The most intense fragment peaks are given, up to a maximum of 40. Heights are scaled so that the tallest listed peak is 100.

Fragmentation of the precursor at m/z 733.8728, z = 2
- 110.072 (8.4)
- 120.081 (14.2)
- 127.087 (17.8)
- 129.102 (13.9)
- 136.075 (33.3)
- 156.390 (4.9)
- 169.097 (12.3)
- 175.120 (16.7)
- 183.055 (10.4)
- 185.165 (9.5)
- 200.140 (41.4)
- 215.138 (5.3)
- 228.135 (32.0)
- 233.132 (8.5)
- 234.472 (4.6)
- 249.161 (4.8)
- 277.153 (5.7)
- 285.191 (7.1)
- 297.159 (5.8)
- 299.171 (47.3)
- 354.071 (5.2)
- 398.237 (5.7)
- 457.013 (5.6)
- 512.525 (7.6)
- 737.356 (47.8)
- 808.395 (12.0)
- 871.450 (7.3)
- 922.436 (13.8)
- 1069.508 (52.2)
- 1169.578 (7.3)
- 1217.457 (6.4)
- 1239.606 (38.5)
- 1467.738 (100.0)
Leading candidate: [Carbamidomethyl]-GIAVFNAPYSNTR (confidence 65%)
Observed mass: 1465.731 Da
Marked peaks:
120.081 imm F
136.075 imm Y
169.097 internal AP
175.120 y1
200.140 a2
228.135 b2
299.171 b3
398.237 b4
737.356 y6
808.395 y7
922.436 y8
1069.508 y9
1239.606 y11

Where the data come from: The sample was obtained from Pseudomonas aeruginosa BWHPSA046. The sample: strain: PAO1; material: total cell lysate; extract: streptavidin enrichment of desthiobiotin-clicked proteins. Protease for the digest: trypsin. Run on Q Exactive Plus. Fragment peaks have been charge-reduced to 1+ wherever their charge could be determined.